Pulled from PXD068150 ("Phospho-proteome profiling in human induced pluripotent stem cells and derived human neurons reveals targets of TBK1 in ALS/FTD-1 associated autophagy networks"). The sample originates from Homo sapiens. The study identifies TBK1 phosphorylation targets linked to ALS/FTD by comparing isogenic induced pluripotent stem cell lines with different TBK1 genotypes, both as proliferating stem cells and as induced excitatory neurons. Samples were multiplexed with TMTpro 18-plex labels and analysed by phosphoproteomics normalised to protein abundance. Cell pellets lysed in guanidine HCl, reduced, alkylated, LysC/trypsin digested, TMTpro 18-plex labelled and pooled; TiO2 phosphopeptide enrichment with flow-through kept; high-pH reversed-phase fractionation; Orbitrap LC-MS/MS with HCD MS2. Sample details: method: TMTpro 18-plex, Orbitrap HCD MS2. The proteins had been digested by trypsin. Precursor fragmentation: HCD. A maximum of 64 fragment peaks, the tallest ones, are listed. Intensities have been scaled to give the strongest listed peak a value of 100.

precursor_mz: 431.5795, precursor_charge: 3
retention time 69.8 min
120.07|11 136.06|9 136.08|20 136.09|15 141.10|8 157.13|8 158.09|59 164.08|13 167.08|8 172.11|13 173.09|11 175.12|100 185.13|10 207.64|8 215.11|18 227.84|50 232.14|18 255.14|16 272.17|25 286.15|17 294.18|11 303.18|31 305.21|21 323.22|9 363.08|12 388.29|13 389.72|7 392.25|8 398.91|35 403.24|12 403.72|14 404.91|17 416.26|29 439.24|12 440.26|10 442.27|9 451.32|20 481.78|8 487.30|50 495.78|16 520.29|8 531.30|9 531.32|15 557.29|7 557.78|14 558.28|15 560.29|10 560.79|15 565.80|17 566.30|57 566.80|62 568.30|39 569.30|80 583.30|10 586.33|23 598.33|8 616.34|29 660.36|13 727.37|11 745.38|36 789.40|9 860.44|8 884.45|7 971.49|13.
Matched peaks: {"158.09": "y1-NH3", "175.12": "y1", "215.11": "y2-NH3", "232.14": "y2", "286.15": "y3-NH3", "303.18": "y3", "305.21": "tag ion", "392.25": "b1", "403.72": "b4++", "416.26": "y4", "439.24": "b5++", "487.30": "y5", "495.78": "b6++", "531.30": "b7++", "531.32": "b2-NH3", "598.33": "y6-H2O", "616.34": "y6", "660.36": "b3-NH3", "727.37": "y7-H2O", "745.38": "y7", "789.40": "b4-NH3", "860.44": "b5-NH3", "884.45": "y8-NH3"}
Assignment: [+304.2071]-SREEALAGR (confidence 99%)
Modified residues: a TMTpro tag on the N-terminus
Error: -0.2 ppm
Explained intensity: 42%
Bond coverage: 8 of 8
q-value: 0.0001
Protein's organism: Homo sapiens
Neutral mass: 1291.717 Da
Order taken from the database: none